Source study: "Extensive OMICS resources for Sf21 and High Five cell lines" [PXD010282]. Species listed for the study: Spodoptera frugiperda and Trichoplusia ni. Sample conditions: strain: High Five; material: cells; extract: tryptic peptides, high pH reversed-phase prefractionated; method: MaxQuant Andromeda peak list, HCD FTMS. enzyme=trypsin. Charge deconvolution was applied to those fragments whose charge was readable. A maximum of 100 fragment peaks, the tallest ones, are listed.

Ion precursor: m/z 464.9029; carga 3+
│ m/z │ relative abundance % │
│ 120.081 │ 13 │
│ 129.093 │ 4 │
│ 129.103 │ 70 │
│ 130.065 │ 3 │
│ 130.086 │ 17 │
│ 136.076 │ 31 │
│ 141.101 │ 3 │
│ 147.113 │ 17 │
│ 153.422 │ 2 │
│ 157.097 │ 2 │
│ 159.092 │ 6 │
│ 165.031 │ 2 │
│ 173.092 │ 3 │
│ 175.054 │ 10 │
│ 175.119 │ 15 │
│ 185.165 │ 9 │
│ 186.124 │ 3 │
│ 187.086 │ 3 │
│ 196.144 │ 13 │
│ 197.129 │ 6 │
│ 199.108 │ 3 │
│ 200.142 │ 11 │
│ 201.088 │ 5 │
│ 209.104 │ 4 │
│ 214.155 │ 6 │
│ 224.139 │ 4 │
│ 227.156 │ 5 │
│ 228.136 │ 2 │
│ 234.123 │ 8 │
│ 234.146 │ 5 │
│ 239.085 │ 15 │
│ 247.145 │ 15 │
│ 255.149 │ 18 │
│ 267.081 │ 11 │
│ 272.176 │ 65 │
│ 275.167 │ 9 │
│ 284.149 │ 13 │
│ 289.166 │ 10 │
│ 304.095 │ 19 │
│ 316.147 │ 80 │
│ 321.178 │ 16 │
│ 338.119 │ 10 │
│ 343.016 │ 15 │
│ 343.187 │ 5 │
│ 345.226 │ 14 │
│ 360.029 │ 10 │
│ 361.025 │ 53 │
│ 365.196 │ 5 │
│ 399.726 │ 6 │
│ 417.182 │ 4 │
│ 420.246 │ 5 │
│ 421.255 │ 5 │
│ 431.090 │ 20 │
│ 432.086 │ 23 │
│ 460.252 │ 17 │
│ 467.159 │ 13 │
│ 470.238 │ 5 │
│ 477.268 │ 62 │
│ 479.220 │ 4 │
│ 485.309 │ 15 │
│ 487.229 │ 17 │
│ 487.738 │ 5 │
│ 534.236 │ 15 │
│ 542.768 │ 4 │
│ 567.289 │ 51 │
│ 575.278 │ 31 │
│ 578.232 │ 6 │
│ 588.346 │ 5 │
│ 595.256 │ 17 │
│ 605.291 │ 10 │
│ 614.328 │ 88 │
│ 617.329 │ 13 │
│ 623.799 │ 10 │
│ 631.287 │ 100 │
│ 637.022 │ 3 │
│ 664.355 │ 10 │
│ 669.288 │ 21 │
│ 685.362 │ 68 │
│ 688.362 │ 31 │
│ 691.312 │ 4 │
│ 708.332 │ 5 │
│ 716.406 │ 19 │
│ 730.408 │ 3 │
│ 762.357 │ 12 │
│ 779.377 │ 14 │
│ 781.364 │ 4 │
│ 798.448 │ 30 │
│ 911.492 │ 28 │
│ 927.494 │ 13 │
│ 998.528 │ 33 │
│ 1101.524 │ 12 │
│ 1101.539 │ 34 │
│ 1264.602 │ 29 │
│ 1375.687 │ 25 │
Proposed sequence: KYCAEIAHGVSSK (prob. 99%)
Modifications: none
Formula: C60H97N17O19S
Precursor error: +0.1 ppm
Share of listed intensity explained: 41%
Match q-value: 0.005
Measured neutral mass: 1391.687 Da
Fragment matches: 129.103 y1-H2O; 130.086 y1-NH3; 136.076 imm(Y); 147.113 y1; 234.146 y2; 304.095 internal CAE; 321.178 y3; 338.119 internal YCA; 343.187 y7++; 365.196 internal AHGV; 399.726 y8++; 417.182 internal CAEI; 420.246 y4; 467.159 internal YCAE; 477.268 y5; 487.229 b9++; 578.232 b5-NH3; 595.256 b5; 614.328 y6; 623.799 b12++; 685.362 y7; 691.312 b6-NH3; 762.357 b7-NH3; 779.377 b7; 798.448 y8; 927.494 y9; 998.528 y10; 1101.539 y11; 1264.602 y12